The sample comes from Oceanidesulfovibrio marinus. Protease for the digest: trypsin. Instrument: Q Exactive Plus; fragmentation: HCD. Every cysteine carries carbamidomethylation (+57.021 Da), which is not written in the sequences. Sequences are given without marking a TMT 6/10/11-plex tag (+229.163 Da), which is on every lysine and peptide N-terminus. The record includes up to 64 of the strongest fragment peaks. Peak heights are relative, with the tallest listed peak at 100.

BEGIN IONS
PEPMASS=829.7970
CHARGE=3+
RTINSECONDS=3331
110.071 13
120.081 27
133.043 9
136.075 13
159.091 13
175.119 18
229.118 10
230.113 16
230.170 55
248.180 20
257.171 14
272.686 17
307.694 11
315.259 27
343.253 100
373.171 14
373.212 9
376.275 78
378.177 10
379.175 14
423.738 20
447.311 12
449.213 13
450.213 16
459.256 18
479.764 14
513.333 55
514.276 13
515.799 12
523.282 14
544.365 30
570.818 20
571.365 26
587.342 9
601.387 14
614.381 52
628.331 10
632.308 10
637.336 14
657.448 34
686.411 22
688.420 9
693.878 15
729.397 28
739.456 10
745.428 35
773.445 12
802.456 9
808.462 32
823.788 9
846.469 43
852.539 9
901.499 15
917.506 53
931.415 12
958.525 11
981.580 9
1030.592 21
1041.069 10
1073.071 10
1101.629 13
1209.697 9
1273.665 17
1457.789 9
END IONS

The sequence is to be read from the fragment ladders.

Precursor: m/z 829.7970; charge: 3+; neutral mass: 2486.369 Da.

y series read C-terminus first; origin at water plus a proton (19.018):
y1 376.275: +357.257 = K(+229.16)
y2 513.333: +137.058 = H
y3 614.381: +101.048 = T
y4 745.428: +131.047 = M
y5 846.469: +101.041 = T
y6 917.506: +71.037 = A
y7 1030.592: +113.086 = L/I
y8 1101.629: +71.037 = A
Mass difference, last y ion to MH+: 1385.75 = a stretch of undetermined residues

b-ion ladder, read starting at the N-terminus, from a single proton (1.007):
b1 343.253: +342.246 = L/I with the terminal +229.16
b3 587.342: +244.089 = possibly D + E, or M(+15.99) + P (order not shown)
b4 686.411: +99.069 = V
b5 773.445: +87.034 = S
b6 901.499: +128.054 = Q
b7 958.525: +57.026 = G
b 1273.665: +315.140 = possibly E + W (order not shown)
b 1457.789: +184.124 = possibly A + L/I (order not shown)

From b 1273.665, y 1101.629 and the neutral mass: 113.09 = L/I

Combined: L(244.089 Da)VSQG(315.140 Da)LALATMTHK. These steps give only the mass of each gap. Read L as L or I.

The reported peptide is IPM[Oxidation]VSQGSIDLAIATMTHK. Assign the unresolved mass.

The gap of 244.089 is PM[Oxidation], calculated 244.088.
The gap of 315.140 is SID, calculated 315.143.
The peptide's calculated mass is 2486.364 Da.

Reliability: 0.99
Peak annotations: y1 376.28 | y2 513.33 | y2²⁺ 257.17 | y3 614.38 | y3²⁺ 307.69 | y4 745.43 | y4²⁺ 373.21 | y5 846.47 | y5²⁺ 423.74 | y6 917.51 | y6²⁺ 459.26 | y7 1030.59 | y7²⁺ 515.80 | y8 1101.63 | y18²⁺ 1073.07 | b1 343.25 | b3 587.34 | b4 686.41 | b5 773.45 | b6 901.50 | b7 958.53 | b10 1273.67 | b12 1457.79 | y18-CH4SO²⁺ 1041.07 | a1 315.26 | prec-CH4SO³⁺ 808.46 | prec-H2O³⁺ 823.79 | int. ID 229.12 | int. GSID 373.17 | H immonium 110.07 | cleaved tag 230.17